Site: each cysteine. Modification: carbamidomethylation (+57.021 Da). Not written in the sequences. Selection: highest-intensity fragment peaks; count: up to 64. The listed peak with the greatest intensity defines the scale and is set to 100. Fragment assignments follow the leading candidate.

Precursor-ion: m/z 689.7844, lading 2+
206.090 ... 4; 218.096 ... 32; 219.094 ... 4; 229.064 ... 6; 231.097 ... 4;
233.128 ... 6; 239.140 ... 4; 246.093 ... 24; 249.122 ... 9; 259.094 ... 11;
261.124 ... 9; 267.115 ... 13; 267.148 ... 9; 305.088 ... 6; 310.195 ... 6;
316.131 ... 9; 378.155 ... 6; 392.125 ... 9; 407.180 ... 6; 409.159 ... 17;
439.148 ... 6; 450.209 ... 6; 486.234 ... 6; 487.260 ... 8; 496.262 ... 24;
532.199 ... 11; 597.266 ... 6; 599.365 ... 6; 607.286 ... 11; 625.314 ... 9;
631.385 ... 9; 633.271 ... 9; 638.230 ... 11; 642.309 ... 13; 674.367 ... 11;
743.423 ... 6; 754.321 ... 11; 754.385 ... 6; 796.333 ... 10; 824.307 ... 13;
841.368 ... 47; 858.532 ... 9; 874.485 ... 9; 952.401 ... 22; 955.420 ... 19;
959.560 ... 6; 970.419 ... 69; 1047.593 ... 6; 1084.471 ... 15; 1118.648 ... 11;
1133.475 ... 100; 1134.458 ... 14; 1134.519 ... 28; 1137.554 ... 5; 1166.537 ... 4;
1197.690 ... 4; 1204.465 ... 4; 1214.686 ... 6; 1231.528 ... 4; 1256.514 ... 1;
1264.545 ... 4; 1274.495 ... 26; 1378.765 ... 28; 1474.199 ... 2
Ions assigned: y8 at 1133.48; y7 at 970.42; y6 at 841.37; a2 at 218.10; b2 at 246.09; y3 at 496.26; y7-H2O at 952.40; b3 at 409.16; internal EE at 259.09; y4-H2O at 607.29; internal EW at 316.13; b3-NH3 at 392.13; y4 at 625.31; b2-NH3 at 229.06; internal EE-CO at 231.10; y9 at 1264.55
Putative peptide: NMYESEEWYK
Posterior probability: 90%
PTMs: none; Elemental formula: C62H83N13O21S; Monoisotopic mass: 1377.5547 Da; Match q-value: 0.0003; Observed mass: 1377.554 Da; Residues whose order the peaks leave open: S5-E6, W8-K10

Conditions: Sample: Oncorhynchus mykiss. Sample details: material: posterior intestinal mucosa; treatment: mock exposure (sterile tryptic soya broth); time: 3 days post exposure; extract: FASP tryptic digest. Proteolysis was carried out with trypsin. Which instrument? TripleTOF 5600.